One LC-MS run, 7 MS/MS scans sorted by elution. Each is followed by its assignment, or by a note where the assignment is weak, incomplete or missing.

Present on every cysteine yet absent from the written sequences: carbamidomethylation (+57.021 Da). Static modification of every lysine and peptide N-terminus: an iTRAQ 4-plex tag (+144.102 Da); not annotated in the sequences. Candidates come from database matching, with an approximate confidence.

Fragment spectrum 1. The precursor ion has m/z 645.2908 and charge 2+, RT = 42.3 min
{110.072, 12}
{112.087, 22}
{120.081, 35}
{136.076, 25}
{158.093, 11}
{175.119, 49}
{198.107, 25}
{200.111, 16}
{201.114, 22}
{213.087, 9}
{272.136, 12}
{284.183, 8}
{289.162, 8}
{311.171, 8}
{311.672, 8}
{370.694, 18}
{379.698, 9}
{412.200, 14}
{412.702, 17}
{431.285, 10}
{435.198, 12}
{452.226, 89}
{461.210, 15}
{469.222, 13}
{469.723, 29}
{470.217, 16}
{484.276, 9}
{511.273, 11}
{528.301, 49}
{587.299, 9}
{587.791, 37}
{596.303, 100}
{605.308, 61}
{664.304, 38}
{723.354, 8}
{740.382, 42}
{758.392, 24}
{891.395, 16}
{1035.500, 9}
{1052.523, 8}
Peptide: RSAS[Phospho]PDYNR
How sure: 95%
Other possibilities: none close
Mass error: -1.0 ppm
Bonds covered: 4 of 8
Protein's organism: Mus musculus
Measured neutral mass: 1288.567 Da
Peak annotations:
{110.072, 12} (none)
{112.087, 22} (imm. R-NH3)
{120.081, 35} (none)
{136.076, 25} (imm. Y)
{158.093, 11} (y1-NH3)
{175.119, 49} (y1)
{198.107, 25} (none)
{200.111, 16} (none)
{201.114, 22} (none)
{213.087, 9} (int. PD)
{272.136, 12} (y2-NH3)
{284.183, 8} (none)
{289.162, 8} (y2)
{311.171, 8} (none)
{311.672, 8} (none)
{370.694, 18} (b6-H3PO4^2+)
{379.698, 9} (none)
{412.200, 14} (none)
{412.702, 17} (none)
{431.285, 10} (a3)
{435.198, 12} (y3-NH3)
{452.226, 89} (y3)
{461.210, 15} (none)
{469.222, 13} (none)
{469.723, 29} (none)
{470.217, 16} (none)
{484.276, 9} (none)
{511.273, 11} (none)
{528.301, 49} (b4-H3PO4)
{587.299, 9} (none)
{587.791, 37} (none)
{596.303, 100} (prec-H3PO4^2+)
{605.308, 61} (none)
{664.304, 38} (y5)
{723.354, 8} (none)
{740.382, 42} (b6-H3PO4)
{758.392, 24} (none)
{891.395, 16} (y8-H3PO4)
{1035.500, 9} (none)
{1052.523, 8} (none)

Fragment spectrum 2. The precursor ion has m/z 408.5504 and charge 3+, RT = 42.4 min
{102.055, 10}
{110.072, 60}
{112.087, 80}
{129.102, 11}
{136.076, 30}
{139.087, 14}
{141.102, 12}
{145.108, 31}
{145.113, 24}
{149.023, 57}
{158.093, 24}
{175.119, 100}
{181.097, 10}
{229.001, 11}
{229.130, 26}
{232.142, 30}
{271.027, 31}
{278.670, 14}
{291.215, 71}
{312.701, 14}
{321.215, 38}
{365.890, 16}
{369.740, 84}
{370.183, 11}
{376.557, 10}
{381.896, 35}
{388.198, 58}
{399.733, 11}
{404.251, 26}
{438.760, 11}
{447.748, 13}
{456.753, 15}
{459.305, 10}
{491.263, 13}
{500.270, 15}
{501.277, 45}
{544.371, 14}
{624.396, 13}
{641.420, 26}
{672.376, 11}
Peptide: SSS[Phospho]PPPRK
How sure: 90%
Other possibilities: SS[Phospho]SPPPRK 5%
Mass error: -1.7 ppm
Bonds covered: 5 of 7
Protein's organism: Mus musculus
Measured neutral mass: 1222.629 Da
Peak annotations under the best match:
{102.055, 10} (none)
{110.072, 60} (none)
{112.087, 80} (imm. R-NH3)
{129.102, 11} (none)
{136.076, 30} (none)
{139.087, 14} (none)
{141.102, 12} (none)
{145.108, 31} (tag ion)
{145.113, 24} (none)
{149.023, 57} (none)
{158.093, 24} (none)
{175.119, 100} (none)
{181.097, 10} (none)
{229.001, 11} (none)
{229.130, 26} (none)
{232.142, 30} (b1)
{271.027, 31} (none)
{278.670, 14} (none)
{291.215, 71} (y1)
{312.701, 14} (y4-NH3^2+)
{321.215, 38} (y4^2+)
{365.890, 16} (none)
{369.740, 84} (y5^2+)
{370.183, 11} (none)
{376.557, 10} (none)
{381.896, 35} (none)
{388.198, 58} (b3-H3PO4)
{399.733, 11} (none)
{404.251, 26} (y6-H3PO4^2+)
{438.760, 11} (none)
{447.748, 13} (none)
{456.753, 15} (none)
{459.305, 10} (none)
{491.263, 13} (none)
{500.270, 15} (none)
{501.277, 45} (none)
{544.371, 14} (y3)
{624.396, 13} (y4-NH3)
{641.420, 26} (y4)
{672.376, 11} (none)

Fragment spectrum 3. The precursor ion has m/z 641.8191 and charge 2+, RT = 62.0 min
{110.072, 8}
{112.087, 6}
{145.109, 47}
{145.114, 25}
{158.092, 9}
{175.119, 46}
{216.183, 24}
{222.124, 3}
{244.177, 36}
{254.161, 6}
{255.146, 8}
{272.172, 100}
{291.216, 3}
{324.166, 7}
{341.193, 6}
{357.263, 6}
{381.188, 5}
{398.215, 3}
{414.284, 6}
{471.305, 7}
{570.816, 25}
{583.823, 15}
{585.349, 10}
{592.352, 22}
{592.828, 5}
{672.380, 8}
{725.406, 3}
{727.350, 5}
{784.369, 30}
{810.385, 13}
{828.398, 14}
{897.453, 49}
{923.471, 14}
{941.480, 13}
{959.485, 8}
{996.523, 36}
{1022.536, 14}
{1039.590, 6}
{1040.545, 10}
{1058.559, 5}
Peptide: VLGGNSATS[Phospho]PR
How sure: 98%
Other possibilities: none close
Mass error: +2.8 ppm
Bonds covered: 8 of 10
Protein's organism: Mus musculus
Measured neutral mass: 1281.624 Da
Peak annotations:
{110.072, 8} (none)
{112.087, 6} (imm. R-NH3)
{145.109, 47} (tag ion)
{145.114, 25} (none)
{158.092, 9} (y1-NH3)
{175.119, 46} (y1)
{216.183, 24} (a1)
{222.124, 3} (none)
{244.177, 36} (b1)
{254.161, 6} (y2-H2O)
{255.146, 8} (y2-NH3)
{272.172, 100} (y2)
{291.216, 3} (none)
{324.166, 7} (none)
{341.193, 6} (y3-H3PO4)
{357.263, 6} (b2)
{381.188, 5} (none)
{398.215, 3} (none)
{414.284, 6} (b3)
{471.305, 7} (b4)
{570.816, 25} (none)
{583.823, 15} (none)
{585.349, 10} (b5)
{592.352, 22} (none)
{592.828, 5} (prec-H3PO4^2+)
{672.380, 8} (b6)
{725.406, 3} (b7-H2O)
{727.350, 5} (none)
{784.369, 30} (none)
{810.385, 13} (none)
{828.398, 14} (y9-H3PO4)
{897.453, 49} (none)
{923.471, 14} (none)
{941.480, 13} (y10-H3PO4)
{959.485, 8} (none)
{996.523, 36} (none)
{1022.536, 14} (none)
{1039.590, 6} (none)
{1040.545, 10} (none)
{1058.559, 5} (none)

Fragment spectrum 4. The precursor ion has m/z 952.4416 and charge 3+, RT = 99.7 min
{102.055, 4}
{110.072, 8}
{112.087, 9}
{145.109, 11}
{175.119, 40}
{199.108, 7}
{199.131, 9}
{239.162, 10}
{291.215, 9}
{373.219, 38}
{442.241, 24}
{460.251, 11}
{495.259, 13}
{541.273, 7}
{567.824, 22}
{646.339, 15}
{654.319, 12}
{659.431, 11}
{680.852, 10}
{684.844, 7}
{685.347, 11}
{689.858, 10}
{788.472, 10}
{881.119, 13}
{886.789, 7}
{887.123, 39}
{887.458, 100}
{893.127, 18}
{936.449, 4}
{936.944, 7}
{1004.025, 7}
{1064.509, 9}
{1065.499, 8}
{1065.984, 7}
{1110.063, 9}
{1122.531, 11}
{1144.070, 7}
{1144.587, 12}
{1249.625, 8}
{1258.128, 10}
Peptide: KLEES[Phospho]ASFESLSPSSRPDS[Phospho]PTR
How sure: 65%
Other possibilities: KLEESAS[Phospho]FESLSPSSRPDS[Phospho]PTR 20%; anything else 15%
Protein's organism: Mus musculus
Measured neutral mass: 2854.303 Da
Peak annotations under the best match:
{102.055, 4} (imm. E)
{110.072, 8} (none)
{112.087, 9} (imm. R-NH3)
{145.109, 11} (tag ion)
{175.119, 40} (y1)
{199.108, 7} (none)
{199.131, 9} (none)
{239.162, 10} (none)
{291.215, 9} (none)
{373.219, 38} (y3)
{442.241, 24} (y4-H3PO4)
{460.251, 11} (none)
{495.259, 13} (none)
{541.273, 7} (y10-H3PO4^2+)
{567.824, 22} (none)
{646.339, 15} (b9-H3PO4^2+)
{654.319, 12} (y6-H3PO4)
{659.431, 11} (b3)
{680.852, 10} (none)
{684.844, 7} (y13-H3PO4^2+)
{685.347, 11} (y13-H3PO4^2+ 13C)
{689.858, 10} (b10-H3PO4^2+)
{788.472, 10} (b4)
{881.119, 13} (none)
{886.789, 7} (none)
{887.123, 39} (none)
{887.458, 100} (none)
{893.127, 18} (none)
{936.449, 4} (none)
{936.944, 7} (none)
{1004.025, 7} (none)
{1064.509, 9} (none)
{1065.499, 8} (none)
{1065.984, 7} (none)
{1110.063, 9} (none)
{1122.531, 11} (none)
{1144.070, 7} (none)
{1144.587, 12} (none)
{1249.625, 8} (none)
{1258.128, 10} (none)

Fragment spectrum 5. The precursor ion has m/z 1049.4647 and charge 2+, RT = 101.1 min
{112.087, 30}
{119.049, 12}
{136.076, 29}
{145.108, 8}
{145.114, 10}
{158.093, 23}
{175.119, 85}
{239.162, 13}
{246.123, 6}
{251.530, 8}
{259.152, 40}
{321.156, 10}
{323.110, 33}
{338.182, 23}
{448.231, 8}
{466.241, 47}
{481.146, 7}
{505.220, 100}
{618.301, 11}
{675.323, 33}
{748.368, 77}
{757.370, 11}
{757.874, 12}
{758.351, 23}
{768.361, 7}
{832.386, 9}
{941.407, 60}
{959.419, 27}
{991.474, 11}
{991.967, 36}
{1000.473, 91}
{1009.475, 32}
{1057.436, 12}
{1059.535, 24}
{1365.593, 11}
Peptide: NMDLGLRDGGS[Phospho]YEQYR
How sure: 99%
Other possibilities: none close
Mass error: +1.9 ppm
Bonds covered: 9 of 15
Protein's organism: Mus musculus
Measured neutral mass: 2096.915 Da
Peak annotations:
{112.087, 30} (imm. R-NH3)
{119.049, 12} (none)
{136.076, 29} (imm. Y)
{145.108, 8} (tag ion)
{145.114, 10} (none)
{158.093, 23} (y1-NH3)
{175.119, 85} (y1)
{239.162, 13} (none)
{246.123, 6} (none)
{251.530, 8} (none)
{259.152, 40} (b1)
{321.156, 10} (y2-NH3)
{323.110, 33} (none)
{338.182, 23} (y2)
{448.231, 8} (y3-H2O)
{466.241, 47} (y3)
{481.146, 7} (none)
{505.220, 100} (b3)
{618.301, 11} (b4)
{675.323, 33} (b5)
{748.368, 77} (y13-H3PO4^2+)
{757.370, 11} (none)
{757.874, 12} (none)
{758.351, 23} (y5)
{768.361, 7} (none)
{832.386, 9} (none)
{941.407, 60} (y8-H3PO4)
{959.419, 27} (none)
{991.474, 11} (none)
{991.967, 36} (none)
{1000.473, 91} (prec-H3PO4^2+)
{1009.475, 32} (none)
{1057.436, 12} (none)
{1059.535, 24} (b8)
{1365.593, 11} (none)

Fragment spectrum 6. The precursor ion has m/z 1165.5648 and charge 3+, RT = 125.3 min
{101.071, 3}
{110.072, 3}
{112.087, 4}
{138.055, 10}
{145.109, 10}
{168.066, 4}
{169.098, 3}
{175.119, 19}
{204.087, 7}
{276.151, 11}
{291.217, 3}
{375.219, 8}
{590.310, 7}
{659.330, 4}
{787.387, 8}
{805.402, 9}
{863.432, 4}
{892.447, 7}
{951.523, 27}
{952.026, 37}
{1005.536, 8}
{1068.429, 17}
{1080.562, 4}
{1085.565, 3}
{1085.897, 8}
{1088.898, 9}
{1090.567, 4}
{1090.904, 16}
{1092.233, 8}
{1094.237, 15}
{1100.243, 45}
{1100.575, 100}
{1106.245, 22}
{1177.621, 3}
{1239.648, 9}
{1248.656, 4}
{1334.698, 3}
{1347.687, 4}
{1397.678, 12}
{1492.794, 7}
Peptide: MVSQSQPGS[Phospho]RSGS[Phospho]PGRVLTTTALSTVSSGAQR
How sure: 40%
Other possibilities: MVSQSQPGSRS[Phospho]GS[Phospho]PGRVLTTTALSTVSSGAQR 35%; anything else 25%
Measured neutral mass: 3493.673 Da
Peak annotations under the best match:
{101.071, 3} (imm. Q)
{110.072, 3} (none)
{112.087, 4} (imm. R-NH3)
{138.055, 10} (none)
{145.109, 10} (tag ion)
{168.066, 4} (none)
{169.098, 3} (none)
{175.119, 19} (y1)
{204.087, 7} (none)
{276.151, 11} (b1)
{291.217, 3} (none)
{375.219, 8} (b2)
{590.310, 7} (b4)
{659.330, 4} (b5-H2O)
{787.387, 8} (b6-H2O)
{805.402, 9} (b6)
{863.432, 4} (none)
{892.447, 7} (y9)
{951.523, 27} (y19^2+)
{952.026, 37} (y19^2+ 13C)
{1005.536, 8} (y10)
{1068.429, 17} (none)
{1080.562, 4} (none)
{1085.565, 3} (none)
{1085.897, 8} (none)
{1088.898, 9} (none)
{1090.567, 4} (none)
{1090.904, 16} (none)
{1092.233, 8} (none)
{1094.237, 15} (none)
{1100.243, 45} (none)
{1100.575, 100} (none)
{1106.245, 22} (none)
{1177.621, 3} (y12)
{1239.648, 9} (none)
{1248.656, 4} (none)
{1334.698, 3} (none)
{1347.687, 4} (none)
{1397.678, 12} (none)
{1492.794, 7} (y15)

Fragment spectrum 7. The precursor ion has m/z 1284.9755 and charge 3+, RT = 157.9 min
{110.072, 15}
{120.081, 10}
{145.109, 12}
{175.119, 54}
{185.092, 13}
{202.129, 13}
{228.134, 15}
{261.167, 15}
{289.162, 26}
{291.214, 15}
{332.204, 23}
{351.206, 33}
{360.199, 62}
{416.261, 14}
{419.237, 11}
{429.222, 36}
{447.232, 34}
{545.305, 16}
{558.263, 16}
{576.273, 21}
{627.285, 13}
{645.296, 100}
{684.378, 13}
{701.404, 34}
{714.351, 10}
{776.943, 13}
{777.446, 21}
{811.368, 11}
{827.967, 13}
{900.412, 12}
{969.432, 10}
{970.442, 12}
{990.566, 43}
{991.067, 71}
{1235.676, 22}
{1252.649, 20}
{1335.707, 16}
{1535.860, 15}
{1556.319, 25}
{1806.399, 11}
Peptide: GSASES[Phospho]PSASVAEATTTDVQVTPTALLQLDREQIR
How sure: 80%
Other possibilities: anything else 20%
Measured neutral mass: 3851.905 Da
Peak annotations:
{110.072, 15} (none)
{120.081, 10} (none)
{145.109, 12} (tag ion)
{175.119, 54} (y1)
{185.092, 13} (int. PS)
{202.129, 13} (b1)
{228.134, 15} (int. VQ)
{261.167, 15} (a2)
{289.162, 26} (b2)
{291.214, 15} (none)
{332.204, 23} (a3)
{351.206, 33} (y5^2+)
{360.199, 62} (b3)
{416.261, 14} (y3)
{419.237, 11} (a4)
{429.222, 36} (b4-H2O)
{447.232, 34} (b4)
{545.305, 16} (y4)
{558.263, 16} (b5-H2O)
{576.273, 21} (b5)
{627.285, 13} (none)
{645.296, 100} (b6-H3PO4)
{684.378, 13} (y5-NH3)
{701.404, 34} (y5)
{714.351, 10} (none)
{776.943, 13} (y13^2+)
{777.446, 21} (y13^2+ 13C)
{811.368, 11} (none)
{827.967, 13} (none)
{900.412, 12} (b9-H3PO4)
{969.432, 10} (none)
{970.442, 12} (none)
{990.566, 43} (y17^2+)
{991.067, 71} (y17^2+ 13C)
{1235.676, 22} (none)
{1252.649, 20} (none)
{1335.707, 16} (none)
{1535.860, 15} (y13-NH3)
{1556.319, 25} (none)
{1806.399, 11} (none)

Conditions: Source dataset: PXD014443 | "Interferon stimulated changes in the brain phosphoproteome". organism=Mus musculus. Sample details: material: primary astrocytes; extract: singly phosphorylated peptides; fraction: 2. Protease used: trypsin. Note that the instrument was Q Exactive.